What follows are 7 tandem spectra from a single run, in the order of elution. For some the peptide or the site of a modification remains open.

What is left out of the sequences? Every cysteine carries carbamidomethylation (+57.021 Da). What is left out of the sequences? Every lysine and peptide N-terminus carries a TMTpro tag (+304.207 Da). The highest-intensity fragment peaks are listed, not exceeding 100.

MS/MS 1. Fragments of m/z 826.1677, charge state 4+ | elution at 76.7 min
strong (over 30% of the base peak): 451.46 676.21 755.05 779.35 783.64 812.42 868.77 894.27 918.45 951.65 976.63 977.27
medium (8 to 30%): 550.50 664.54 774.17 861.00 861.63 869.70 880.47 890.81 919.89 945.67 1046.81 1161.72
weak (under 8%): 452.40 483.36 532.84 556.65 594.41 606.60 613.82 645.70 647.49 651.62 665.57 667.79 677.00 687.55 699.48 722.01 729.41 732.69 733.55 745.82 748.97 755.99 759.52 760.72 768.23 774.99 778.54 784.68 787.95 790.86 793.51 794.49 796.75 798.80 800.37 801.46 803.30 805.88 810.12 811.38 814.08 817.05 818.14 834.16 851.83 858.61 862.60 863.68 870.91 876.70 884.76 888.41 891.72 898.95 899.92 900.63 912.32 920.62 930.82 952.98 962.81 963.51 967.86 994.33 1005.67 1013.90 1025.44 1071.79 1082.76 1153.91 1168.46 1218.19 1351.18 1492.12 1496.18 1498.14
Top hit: LM[Oxidation]YEHNLQRTACNMTYGSFGGVK [40%]
Fragment ions: 451.46 [y1] | 452.40 [y1 isotope] | 550.50 [y2] | 664.54 [y4] | 665.57 [y4 isotope] | 880.47 [b19^3 or y6-H2O] | 918.45 [b21^3] | 919.89 [b12^2] | 976.63 [b13^2] | 977.27 [y15^2]

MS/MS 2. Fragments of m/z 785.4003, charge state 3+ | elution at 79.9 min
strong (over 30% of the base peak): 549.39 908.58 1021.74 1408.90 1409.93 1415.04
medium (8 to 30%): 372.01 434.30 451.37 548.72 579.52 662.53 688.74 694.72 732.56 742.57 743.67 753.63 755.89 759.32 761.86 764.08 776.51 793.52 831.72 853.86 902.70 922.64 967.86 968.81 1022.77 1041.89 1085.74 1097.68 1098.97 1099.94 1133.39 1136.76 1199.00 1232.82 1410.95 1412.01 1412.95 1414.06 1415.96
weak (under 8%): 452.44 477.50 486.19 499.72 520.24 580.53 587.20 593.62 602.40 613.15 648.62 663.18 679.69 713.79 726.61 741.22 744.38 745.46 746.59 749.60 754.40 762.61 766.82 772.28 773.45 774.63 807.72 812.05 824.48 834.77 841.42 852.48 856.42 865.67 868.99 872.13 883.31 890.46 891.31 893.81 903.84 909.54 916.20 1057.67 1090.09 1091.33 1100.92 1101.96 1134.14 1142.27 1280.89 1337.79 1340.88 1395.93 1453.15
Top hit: unassigned

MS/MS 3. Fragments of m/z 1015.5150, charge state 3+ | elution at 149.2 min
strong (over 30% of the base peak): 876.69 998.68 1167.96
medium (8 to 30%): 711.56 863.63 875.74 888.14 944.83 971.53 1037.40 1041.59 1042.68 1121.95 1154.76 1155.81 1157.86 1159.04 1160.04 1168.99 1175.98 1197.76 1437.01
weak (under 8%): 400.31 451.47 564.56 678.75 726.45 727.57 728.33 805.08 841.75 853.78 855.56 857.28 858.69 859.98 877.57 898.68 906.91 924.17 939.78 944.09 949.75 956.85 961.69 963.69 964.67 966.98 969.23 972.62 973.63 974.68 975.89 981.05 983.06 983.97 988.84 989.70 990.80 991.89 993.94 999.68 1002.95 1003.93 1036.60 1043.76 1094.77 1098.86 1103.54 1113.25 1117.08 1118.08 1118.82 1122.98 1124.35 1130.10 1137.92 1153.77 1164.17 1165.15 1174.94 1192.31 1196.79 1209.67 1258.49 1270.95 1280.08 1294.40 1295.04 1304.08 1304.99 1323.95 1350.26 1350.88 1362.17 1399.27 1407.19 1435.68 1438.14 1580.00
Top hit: M[Oxidation]YSYVTEELPQLINANFPVDPQR [85%]
Fragment ions: 400.31 [y3] | 711.56 [y6] | 805.08 [y14^2] | 858.69 [y7] | 888.14 [b12^2] | 944.83 [b13^2] | 964.67 [b5] | 990.80 [y17^2] | 1037.40 [b15^2] | 1157.86 [y10] | 1159.04 [y10 isotope] | 1167.96 [b17^2] | 1270.95 [y11] | 1437.01 [b9] | 1438.14 [b9 isotope]

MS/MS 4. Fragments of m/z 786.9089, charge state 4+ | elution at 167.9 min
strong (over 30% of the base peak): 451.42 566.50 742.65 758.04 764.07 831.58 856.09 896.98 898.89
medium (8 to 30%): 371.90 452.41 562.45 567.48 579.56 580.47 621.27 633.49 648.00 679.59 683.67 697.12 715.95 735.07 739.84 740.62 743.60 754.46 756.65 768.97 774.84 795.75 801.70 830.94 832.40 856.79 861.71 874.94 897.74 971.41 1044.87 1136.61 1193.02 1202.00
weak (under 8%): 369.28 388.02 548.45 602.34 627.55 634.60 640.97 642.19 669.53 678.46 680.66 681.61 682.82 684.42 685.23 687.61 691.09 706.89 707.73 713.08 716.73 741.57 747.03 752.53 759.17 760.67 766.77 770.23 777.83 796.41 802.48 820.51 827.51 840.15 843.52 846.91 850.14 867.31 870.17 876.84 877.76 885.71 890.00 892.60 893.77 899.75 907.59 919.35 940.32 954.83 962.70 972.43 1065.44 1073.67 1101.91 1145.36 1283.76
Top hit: not identified

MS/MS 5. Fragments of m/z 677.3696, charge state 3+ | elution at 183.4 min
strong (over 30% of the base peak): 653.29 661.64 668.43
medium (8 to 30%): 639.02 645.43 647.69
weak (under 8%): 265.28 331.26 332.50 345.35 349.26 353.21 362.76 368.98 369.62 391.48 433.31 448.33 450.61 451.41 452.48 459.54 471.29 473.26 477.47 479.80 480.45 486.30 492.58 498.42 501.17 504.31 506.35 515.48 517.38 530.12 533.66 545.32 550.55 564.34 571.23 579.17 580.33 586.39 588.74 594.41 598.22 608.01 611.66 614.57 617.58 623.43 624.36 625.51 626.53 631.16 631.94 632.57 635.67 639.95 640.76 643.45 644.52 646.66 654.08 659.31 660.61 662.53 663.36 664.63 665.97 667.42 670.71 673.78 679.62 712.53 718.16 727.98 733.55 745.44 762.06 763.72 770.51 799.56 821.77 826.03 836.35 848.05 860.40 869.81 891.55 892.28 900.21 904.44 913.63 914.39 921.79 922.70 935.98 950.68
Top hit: unidentified

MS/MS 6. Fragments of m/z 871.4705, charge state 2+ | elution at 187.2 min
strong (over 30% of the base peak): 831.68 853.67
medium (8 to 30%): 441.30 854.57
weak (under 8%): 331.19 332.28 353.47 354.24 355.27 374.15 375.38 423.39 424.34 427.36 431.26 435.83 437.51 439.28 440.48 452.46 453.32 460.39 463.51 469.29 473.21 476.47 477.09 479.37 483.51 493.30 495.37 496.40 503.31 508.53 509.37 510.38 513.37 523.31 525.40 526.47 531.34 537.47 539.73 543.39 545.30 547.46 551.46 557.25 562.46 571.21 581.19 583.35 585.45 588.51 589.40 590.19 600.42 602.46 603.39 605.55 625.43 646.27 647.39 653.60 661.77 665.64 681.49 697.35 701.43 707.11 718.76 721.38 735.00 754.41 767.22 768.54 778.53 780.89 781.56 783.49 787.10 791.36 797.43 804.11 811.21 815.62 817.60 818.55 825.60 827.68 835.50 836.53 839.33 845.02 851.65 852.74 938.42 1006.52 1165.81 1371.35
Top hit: no reliable match

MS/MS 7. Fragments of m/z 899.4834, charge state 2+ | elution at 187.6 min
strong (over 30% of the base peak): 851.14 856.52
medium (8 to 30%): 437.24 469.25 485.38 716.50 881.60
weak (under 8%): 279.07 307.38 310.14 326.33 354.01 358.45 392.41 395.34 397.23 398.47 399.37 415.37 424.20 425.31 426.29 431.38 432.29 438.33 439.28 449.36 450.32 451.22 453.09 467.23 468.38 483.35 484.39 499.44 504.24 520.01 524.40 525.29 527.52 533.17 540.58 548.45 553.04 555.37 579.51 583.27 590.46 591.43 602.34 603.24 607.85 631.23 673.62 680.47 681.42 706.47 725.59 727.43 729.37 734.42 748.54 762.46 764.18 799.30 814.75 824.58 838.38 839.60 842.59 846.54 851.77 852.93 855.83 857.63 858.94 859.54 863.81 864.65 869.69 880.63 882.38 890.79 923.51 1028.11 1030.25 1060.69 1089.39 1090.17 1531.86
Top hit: no reliable match

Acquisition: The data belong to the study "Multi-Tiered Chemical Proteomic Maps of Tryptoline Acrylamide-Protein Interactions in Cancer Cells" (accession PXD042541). The biological source of the sample is Homo sapiens. Sample conditions: strain: Ramos; material: cells. The digestion used trypsin. These are CID spectra. Low-resolution MS/MS; allow 0.5 m/z on fragment masses.